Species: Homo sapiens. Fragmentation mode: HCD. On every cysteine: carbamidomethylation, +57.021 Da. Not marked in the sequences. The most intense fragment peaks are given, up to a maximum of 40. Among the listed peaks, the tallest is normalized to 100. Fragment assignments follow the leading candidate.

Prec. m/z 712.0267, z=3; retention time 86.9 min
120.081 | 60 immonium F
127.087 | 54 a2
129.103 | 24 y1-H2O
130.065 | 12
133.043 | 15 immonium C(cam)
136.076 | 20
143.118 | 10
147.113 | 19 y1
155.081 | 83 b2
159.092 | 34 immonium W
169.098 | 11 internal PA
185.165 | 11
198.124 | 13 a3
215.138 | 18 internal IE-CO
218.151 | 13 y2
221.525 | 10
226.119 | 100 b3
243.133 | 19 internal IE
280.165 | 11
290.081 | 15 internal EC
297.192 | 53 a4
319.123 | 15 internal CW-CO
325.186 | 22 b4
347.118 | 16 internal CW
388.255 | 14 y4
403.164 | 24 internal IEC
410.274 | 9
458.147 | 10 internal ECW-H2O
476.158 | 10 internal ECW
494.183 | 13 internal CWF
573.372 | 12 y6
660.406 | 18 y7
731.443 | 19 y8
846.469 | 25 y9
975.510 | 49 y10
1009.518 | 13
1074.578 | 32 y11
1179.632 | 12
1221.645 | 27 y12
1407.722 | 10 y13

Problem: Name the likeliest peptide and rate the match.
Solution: GPAVIECWFVEDASGKGLAK
Assignment confidence: 99%

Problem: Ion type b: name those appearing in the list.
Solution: b2, b3 and b4.

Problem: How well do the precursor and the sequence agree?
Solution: Computed m/z 712.0261, giving +0.8 ppm error.

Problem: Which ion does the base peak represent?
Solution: m/z 226.119 is identified as b3, representing the first 3 residues (GPA), charge 1+.